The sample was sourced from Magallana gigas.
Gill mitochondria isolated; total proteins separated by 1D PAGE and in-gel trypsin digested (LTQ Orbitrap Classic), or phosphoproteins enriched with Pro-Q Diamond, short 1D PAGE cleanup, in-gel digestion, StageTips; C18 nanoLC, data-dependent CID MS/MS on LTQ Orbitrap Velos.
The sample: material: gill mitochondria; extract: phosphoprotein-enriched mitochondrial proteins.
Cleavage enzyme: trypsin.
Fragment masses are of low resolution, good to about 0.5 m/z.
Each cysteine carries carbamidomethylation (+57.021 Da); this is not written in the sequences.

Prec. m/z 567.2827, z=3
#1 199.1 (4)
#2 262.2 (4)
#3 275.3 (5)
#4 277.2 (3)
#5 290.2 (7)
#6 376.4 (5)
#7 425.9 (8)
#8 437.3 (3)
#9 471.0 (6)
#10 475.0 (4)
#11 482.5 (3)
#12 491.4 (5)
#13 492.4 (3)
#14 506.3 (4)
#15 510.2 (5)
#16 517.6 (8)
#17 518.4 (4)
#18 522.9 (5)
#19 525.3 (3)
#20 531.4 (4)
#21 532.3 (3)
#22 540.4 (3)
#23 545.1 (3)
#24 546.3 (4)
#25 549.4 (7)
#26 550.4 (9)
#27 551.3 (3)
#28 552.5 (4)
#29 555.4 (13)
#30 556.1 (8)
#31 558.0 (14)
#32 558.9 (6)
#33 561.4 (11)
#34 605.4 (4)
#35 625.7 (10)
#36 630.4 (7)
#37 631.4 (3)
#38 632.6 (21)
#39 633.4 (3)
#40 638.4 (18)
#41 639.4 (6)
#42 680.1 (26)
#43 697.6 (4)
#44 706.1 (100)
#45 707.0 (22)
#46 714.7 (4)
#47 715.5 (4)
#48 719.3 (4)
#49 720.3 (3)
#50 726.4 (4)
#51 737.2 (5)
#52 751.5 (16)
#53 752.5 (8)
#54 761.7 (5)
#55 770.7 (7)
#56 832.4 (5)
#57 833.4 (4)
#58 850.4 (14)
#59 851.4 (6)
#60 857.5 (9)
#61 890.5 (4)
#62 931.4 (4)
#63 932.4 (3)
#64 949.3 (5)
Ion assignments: y2 +KK (275.3), y4 +SE (491.4), y5 +F (638.4), y6 +L (751.5), y8++ +LV (482.5), y11++ +NDA (632.6), y12++ +F (706.1), b2 +CE (290.2), b3 +F (437.3), b7 (850.4), b6-H2O (719.3), b8-H2O (931.4), a2 (262.2), y7++ or b7++ (425.9), p-H2O+++ (561.4), y5 M+1 (639.4), y6 M+1 (752.5), b7 M+1 (851.4)
Likeliest peptide: CEFNDALVLFSEKK 0.99
Theoretical neutral mass: 1698.8287 Da
Mass error: -1.4 ppm
Matched intensity: 47%
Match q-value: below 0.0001